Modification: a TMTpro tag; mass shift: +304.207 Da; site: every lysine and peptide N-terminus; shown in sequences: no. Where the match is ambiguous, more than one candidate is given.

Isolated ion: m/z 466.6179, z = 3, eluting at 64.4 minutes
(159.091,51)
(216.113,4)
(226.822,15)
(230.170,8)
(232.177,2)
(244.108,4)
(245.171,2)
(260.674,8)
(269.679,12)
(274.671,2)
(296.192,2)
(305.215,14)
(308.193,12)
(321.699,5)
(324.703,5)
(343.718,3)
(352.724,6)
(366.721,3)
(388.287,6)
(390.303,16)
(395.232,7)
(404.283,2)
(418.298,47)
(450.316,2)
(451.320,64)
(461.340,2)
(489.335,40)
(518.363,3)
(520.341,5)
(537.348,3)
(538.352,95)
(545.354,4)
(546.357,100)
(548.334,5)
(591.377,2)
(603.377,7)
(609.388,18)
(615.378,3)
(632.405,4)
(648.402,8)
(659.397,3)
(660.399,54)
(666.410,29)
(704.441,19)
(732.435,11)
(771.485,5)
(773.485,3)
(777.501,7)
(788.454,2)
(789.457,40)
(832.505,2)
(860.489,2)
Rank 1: LAGWGASK
Certainty: 0.99
Other possibilities: none
Chemical formula: C52[13C]14H106N12[15N]4O16 | Theoretical neutral mass: 1396.8324 Da | Matched intensity: 77% | Bonds covered: 7 of 7 | Observed mass: 1396.832 Da
Ions assigned:
ion	m/z
imm W	159.091
internal-GW-CO	216.113
internal-GW	244.108
y2-H2O 2+	260.674
y2 2+	269.679
y3-H2O 2+	296.192
cleaved tag	305.215
y4-H2O 2+	324.703
a1	390.303
b1	418.298
y1	451.320
a2	461.340
b2	489.335
a3	518.363
y2-H2O	520.341
y2	538.352
b3	546.357
y3-H2O	591.377
y3	609.388
y4-H2O	648.402
y4	666.410
a4	704.441
b4	732.435
b5	789.457
a6	832.505
b6	860.489

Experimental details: The peptides result from digestion with trypsin. The mass spectrometer used for acquisition was Orbitrap Fusion Lumos.